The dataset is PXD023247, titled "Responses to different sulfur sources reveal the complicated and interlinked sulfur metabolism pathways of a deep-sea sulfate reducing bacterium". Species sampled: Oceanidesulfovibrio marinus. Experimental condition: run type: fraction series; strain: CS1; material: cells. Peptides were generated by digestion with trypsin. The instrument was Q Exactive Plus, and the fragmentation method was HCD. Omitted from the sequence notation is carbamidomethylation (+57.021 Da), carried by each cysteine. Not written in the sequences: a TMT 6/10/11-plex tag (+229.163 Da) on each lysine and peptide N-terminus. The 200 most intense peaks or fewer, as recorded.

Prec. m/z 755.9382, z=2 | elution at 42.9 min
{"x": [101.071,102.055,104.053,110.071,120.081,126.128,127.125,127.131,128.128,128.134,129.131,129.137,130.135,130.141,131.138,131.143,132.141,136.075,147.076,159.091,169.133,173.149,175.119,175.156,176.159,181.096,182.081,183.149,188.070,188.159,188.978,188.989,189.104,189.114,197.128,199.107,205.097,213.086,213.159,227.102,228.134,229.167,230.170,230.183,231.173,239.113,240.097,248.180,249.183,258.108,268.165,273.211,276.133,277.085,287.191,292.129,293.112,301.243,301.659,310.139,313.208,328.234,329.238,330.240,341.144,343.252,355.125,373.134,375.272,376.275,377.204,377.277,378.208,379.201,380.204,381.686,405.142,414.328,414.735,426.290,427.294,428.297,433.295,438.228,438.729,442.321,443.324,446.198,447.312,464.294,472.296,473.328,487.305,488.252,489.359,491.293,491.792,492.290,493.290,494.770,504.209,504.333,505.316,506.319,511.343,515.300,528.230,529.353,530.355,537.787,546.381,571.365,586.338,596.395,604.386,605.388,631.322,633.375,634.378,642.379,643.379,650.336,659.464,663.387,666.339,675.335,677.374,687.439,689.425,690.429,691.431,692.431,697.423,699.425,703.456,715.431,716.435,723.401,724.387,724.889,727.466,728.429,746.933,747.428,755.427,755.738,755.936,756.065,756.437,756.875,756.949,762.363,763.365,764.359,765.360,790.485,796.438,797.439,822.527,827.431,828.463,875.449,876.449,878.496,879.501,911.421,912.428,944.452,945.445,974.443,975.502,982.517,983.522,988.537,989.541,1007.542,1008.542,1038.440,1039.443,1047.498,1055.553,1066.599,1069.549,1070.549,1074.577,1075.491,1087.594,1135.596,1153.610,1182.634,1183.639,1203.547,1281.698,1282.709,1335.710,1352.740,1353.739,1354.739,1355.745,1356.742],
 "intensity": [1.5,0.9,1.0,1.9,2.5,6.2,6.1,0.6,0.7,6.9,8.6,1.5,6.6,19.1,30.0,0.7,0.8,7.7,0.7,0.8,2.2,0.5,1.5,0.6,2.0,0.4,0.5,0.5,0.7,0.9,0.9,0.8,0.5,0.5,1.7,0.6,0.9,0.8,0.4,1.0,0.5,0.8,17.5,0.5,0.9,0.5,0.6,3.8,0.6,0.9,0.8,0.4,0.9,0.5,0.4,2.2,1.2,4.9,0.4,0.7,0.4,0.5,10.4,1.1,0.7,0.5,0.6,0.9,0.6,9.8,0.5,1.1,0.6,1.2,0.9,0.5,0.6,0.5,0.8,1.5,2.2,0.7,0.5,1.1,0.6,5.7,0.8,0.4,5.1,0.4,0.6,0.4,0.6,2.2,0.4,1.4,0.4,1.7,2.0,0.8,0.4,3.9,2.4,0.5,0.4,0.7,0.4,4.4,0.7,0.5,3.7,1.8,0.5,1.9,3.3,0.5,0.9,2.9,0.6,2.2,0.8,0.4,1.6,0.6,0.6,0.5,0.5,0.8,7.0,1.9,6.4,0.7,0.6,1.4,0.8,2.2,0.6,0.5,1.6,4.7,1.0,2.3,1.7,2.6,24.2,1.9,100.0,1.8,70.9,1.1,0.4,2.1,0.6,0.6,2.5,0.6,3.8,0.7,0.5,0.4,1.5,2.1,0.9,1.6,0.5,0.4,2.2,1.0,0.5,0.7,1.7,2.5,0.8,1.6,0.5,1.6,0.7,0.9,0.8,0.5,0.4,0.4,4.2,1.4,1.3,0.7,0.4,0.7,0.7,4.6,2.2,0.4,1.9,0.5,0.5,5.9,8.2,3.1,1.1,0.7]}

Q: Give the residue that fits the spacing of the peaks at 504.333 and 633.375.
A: The spacing of 129.042 matches glutamate (E), whose residue mass is 129.043.

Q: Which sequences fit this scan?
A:
#1 VLSWYEQK | 0.99

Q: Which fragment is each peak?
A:
Q immonium 101.071
E immonium 102.055
reporter ion 126.128
reporter ion 127.125
reporter ion 127.131
reporter ion 128.128
reporter ion 128.134
reporter ion 129.131
reporter ion 129.137
reporter ion 130.135
reporter ion 130.141
reporter ion 131.138
reporter ion 131.143
reporter ion M+1 132.141
Y immonium 136.075
W immonium 159.091
whole tag 230.170
whole tag M+1 231.173
a1 301.243
b1 329.238
b1 M+1 330.240
y1 376.275
y1 M+1 377.277
a2 414.328
b2 442.321
b2 M+1 443.324
y2-17 487.305
y2 504.333
b3-18 511.343
b3 529.353
b3 M+1 530.355
y3 633.375
y3 M+1 634.378
a4 687.439
b4-18 697.423
b4 715.431
b4 M+1 716.435
parent-18^2 746.933
parent-17^2 747.428
parent^2 755.936
parent^2 M+1 756.437
y4 796.438
y4 M+1 797.439
b5 878.496
b5 M+1 879.501
y5 982.517
y5 M+1 983.522
b6 1007.542
b6 M+1 1008.542
y6 1069.549
y6 M+1 1070.549
b7 1135.596
y7 1182.634
y7 M+1 1183.639

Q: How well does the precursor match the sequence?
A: Against the calculated m/z of 755.9371, the error is +1.4 ppm.

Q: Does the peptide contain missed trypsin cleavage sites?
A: No site was missed.